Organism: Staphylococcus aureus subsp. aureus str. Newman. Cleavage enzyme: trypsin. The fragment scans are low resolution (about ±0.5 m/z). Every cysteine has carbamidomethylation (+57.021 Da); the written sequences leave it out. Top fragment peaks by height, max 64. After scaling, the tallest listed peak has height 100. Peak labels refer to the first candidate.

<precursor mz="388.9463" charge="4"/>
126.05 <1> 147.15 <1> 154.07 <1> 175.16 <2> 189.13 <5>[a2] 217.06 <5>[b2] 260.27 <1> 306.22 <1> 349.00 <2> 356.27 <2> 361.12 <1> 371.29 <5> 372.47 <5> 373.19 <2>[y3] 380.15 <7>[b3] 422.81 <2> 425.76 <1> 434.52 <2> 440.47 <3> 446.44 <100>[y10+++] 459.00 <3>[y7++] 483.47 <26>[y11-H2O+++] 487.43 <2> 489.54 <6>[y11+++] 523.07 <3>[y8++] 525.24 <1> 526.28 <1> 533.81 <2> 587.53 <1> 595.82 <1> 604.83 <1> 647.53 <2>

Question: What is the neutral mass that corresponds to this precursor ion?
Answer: 1551.756 Da, where the mass equals 4 times (m/z − 1.00728).

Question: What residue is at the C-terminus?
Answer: Lysine, K.

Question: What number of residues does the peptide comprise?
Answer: 12 residues.

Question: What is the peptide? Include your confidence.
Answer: SEYEKYEHNILK
Confidence in the match: almost certain

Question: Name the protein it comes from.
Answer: D-alanine--D-alanine ligase (ddl, A6QIS7), residues 153 to 164.

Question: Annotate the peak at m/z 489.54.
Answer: It is y11+++ at m/z 489.54: the last 11 residues (EYEKYEHNILK), charge 3+.